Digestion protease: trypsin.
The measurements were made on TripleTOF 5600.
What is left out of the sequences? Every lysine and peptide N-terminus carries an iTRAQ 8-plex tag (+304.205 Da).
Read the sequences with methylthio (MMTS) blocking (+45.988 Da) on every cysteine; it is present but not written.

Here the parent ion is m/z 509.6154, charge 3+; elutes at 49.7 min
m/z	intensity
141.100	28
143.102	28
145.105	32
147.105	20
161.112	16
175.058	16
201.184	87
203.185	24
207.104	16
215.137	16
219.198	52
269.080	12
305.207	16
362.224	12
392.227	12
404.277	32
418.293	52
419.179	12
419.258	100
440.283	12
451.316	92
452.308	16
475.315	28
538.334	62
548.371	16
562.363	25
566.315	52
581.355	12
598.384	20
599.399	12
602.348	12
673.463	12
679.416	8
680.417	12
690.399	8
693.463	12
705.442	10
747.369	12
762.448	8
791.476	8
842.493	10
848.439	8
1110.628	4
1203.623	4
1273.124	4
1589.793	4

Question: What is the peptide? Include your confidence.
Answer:
- NFITCFK (prob. 0.99)

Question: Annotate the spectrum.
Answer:
* 451.32 = y1
* 598.38 = y2
* 747.37 = y3
* 848.44 = y4
* 419.26 = b1
* 566.32 = b2
* 679.42 = b3
* 581.36 = y2-NH3
* 762.45 = b4-H2O
* 538.33 = a2

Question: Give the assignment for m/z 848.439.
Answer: Assignment for m/z 848.439: y4, i.e. the last 4 residues (TCFK), charge 1+.

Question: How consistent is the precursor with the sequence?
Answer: Expected m/z 509.6155; deviation -0.2 ppm.